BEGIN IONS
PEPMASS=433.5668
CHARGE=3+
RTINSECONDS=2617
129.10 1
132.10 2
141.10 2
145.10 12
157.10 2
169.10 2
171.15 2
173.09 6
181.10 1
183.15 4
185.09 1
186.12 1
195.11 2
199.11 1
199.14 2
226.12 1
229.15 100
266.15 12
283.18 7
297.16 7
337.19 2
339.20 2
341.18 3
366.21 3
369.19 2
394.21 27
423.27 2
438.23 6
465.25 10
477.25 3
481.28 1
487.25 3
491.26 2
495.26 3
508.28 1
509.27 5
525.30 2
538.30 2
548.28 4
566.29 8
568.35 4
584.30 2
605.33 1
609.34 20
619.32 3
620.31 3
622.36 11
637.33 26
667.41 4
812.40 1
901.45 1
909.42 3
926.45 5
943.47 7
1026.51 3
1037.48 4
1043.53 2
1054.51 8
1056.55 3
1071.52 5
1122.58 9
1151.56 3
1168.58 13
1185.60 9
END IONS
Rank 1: PSSKFHQNQLL (prob. 90%)
Calculated mass: 1297.6779 Da
Explained intensity: 8%
Fragment assignments:
132.10: y1
157.10: a2
185.09: b2
584.30: b10^2
812.40: b7
909.42: b8-17
926.45: b8
1026.51: a9
1037.48: b9-17
1054.51: b9

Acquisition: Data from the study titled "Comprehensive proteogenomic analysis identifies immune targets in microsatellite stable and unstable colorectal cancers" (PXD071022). Organism: Homo sapiens. No digest: the peptides were measured without adding a protease. Data acquired on Orbitrap Ascend.